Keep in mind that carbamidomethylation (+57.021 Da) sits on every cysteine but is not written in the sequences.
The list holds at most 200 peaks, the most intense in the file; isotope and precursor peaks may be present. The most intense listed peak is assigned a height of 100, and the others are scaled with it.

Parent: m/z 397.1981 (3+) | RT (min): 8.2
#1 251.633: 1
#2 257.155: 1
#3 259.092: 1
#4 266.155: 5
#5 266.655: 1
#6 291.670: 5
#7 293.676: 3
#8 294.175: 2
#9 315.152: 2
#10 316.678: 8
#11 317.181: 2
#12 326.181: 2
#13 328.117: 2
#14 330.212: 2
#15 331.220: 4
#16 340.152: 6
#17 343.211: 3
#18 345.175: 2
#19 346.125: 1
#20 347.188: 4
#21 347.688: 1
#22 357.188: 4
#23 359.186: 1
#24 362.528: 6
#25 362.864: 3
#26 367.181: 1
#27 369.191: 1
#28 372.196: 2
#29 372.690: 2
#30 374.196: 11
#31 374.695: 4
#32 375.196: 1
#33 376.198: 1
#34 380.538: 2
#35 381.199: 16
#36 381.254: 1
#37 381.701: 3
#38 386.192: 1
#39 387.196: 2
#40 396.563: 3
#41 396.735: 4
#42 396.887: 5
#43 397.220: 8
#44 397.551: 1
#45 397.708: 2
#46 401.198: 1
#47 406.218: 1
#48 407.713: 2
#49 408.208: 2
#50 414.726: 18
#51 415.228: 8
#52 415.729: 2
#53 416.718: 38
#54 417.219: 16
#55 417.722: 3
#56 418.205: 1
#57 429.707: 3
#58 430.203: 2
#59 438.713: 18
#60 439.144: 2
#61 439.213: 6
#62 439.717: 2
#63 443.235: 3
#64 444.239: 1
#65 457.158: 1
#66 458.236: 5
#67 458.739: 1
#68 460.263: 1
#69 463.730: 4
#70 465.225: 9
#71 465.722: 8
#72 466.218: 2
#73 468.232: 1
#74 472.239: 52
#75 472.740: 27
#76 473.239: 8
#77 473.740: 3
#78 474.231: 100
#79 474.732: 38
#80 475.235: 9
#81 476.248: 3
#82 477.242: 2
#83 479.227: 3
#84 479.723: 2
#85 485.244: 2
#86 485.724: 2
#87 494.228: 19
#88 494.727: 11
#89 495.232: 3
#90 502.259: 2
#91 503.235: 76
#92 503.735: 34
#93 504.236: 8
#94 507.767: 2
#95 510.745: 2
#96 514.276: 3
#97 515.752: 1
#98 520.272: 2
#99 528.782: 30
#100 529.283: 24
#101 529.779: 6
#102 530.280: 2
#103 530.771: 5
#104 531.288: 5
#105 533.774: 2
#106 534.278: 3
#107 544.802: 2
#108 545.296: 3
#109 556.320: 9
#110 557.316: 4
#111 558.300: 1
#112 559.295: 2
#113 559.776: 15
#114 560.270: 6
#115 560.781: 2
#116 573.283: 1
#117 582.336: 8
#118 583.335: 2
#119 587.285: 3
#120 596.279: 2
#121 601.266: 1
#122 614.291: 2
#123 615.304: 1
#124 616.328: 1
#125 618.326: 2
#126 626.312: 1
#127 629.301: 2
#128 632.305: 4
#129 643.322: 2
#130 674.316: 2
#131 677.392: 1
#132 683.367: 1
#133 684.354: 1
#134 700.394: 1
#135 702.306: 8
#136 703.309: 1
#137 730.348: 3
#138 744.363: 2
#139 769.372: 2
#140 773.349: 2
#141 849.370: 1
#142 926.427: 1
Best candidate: ALEESEAERR
Reliability: confident
Could also be: none in contention
Chemical formula: C47H80N16O20
Precursor mass error: -0.8 ppm
Share of listed intensity explained: 25%
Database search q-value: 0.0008
Measured neutral mass: 1188.572 Da
Order not shown by the fragments: E4-E6
What each peak is: 266.155 [y4²⁺], 266.655 [y4²⁺ 13C], 328.117 [internal EES-H2O], 331.220 [y2], 346.125 [internal EES], 429.707 [y7-H2O²⁺], 430.203 [y7-NH3²⁺], 438.713 [y7²⁺], 439.213 [y7²⁺ 13C], 439.717 [y7²⁺ 13C2], 443.235 [y3-NH3], 444.239 [y3-NH3 13C], 460.263 [y3], 494.228 [y8-H2O²⁺], 494.727 [y8-H2O²⁺ 13C], 495.232 [y8-H2O²⁺ 13C2], 503.235 [y8²⁺], 503.735 [y8²⁺ 13C], 504.236 [y8²⁺ 13C2], 514.276 [y4-NH3], 559.776 [y9²⁺], 643.322 [y5-NH3], 730.348 [y6-NH3]
Probably mixed in: RAEQSSLENR [z=3] - 357.188 [b3], 418.205 [y3], 485.244 [b4], 531.288 [y4], 618.326 [y5]

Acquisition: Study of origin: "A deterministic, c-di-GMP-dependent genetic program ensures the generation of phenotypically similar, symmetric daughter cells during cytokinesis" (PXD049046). The biological source of the sample is Myxococcus xanthus. Sample details: material: cells; treatment: biotin 100 µM and cephalexin 35 µg/ml; time: 4 h; medium: 1% CTT liquid medium; extract: streptavidin enrichment of biotinylated proteins, on-bead tryptic digest. Protease for the digest: trypsin. The fragmentation method was HCD, and the measurements were made on Orbitrap Exploris 480.